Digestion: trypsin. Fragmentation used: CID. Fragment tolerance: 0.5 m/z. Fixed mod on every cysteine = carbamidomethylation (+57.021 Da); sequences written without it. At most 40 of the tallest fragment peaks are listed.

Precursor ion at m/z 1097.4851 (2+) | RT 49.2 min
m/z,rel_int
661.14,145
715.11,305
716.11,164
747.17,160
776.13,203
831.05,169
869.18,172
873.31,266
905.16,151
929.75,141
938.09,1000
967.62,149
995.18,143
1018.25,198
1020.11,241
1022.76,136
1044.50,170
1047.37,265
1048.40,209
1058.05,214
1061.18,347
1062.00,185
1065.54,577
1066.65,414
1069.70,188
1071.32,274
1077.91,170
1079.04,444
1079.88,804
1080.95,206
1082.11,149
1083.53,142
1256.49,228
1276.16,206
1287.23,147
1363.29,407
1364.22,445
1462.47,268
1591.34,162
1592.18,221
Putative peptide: M[Oxidation]GDPSVEVSEENQDAAQMLK
Confidence: very high, 99%
Modified residues: oxidation on M1
Theoretical neutral mass: 2192.9566 Da
Mass error: -0.4 ppm
Matched intensity: 32%
Cleavages seen: 10 of 19
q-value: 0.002
Matched peaks: 938.09 y17++, 1363.29 y12, 1462.47 y13, 1047.37 b10, 1048.40 b10 isotope, 1276.16 y11, 776.13 y7, 1018.25 y9, 831.05 b8, 1591.34 y14, 661.14 y6, 995.18 y18++